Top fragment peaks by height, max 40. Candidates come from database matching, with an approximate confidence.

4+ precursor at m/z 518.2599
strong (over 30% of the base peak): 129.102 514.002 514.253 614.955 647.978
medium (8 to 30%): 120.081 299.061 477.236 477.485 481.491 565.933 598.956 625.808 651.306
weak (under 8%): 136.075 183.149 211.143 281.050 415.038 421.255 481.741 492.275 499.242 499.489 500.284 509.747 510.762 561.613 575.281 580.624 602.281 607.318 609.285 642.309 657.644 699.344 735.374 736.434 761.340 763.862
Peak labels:
m/z 421.255: y3
m/z 607.318: y5
m/z 735.374: y6
m/z 510.762: y8 2+
m/z 575.281: y9 2+
m/z 625.808: y10 2+
m/z 699.344: y11 2+
m/z 763.862: y12 2+
m/z 561.613: y13 3+
m/z 614.955: y14 3+
m/z 647.978: y15 3+
m/z 211.143: b2-NH3
m/z 514.002: p-NH3 4+
m/z 120.081: F immonium
m/z 514.253: p-NH3 4+ 13C
Putative peptide: KVC[+57.0215]REFTEREQGEVRF - 99%
Chemical formula: C88H140N28O28S | Calculated mass: 2069.0113 Da | Explained intensity: 60% | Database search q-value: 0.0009 | Source protein: Ubiquitin carboxyl-terminal hydrolase isozyme L1 (UCHL1, P09936) | Neutral mass: 2069.010 Da | Order not shown by the fragments: R9-E10, G12-E13, V14-F16

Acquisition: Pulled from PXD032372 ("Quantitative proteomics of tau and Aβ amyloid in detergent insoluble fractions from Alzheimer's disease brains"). organism=Homo sapiens. 1% sarkosyl extraction of frontal cortex, 100,000g pellet, trypsin or Lys-N digestion, stable isotope labelled standards, label-free LC-MS/MS on Orbitrap. Recorded for this sample: material: frontal cortex; clinical group: Alzheimer's disease. The protease used was Lys-N. Instrument: Orbitrap Eclipse, HCD.